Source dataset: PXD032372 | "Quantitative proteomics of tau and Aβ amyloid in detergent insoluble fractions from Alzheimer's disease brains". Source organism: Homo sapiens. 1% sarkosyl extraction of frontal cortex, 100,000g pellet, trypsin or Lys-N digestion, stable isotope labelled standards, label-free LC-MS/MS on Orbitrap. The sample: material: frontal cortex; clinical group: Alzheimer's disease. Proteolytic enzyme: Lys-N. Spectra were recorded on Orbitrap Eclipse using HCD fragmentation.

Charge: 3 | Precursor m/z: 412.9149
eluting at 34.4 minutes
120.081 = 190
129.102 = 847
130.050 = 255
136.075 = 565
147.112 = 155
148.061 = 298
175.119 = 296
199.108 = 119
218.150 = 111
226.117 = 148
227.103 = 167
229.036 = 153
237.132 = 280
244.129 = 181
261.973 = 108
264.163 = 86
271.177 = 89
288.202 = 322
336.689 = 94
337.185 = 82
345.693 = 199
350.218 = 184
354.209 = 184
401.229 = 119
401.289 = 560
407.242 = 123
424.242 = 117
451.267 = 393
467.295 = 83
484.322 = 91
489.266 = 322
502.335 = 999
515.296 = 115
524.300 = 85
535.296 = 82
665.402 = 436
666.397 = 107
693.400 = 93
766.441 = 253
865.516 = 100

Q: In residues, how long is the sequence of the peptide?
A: Its length is 10 residues.

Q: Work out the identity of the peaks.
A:
y1+: 175.119
y2+: 288.202
y3+: 401.289
y4+: 502.335
y5+: 665.402
y6+: 766.441
y7+: 865.516
b2+: 244.129
y2-NH3+: 271.177
y4-H2O+: 484.322
b2-H2O+: 226.117
b2-NH3+: 227.103
b3-H2O+: 354.209
precursor-NH3+++: 407.242
imm Y: 136.075

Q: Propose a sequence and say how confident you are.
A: KDKVTYTLLR [0.99]

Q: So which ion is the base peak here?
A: m/z 502.335 is y4+: the last 4 residues (TLLR), charge 1+.

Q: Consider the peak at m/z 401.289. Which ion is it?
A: What appears at m/z 401.289 is y3+, namely the last 3 residues (LLR), charge 1+.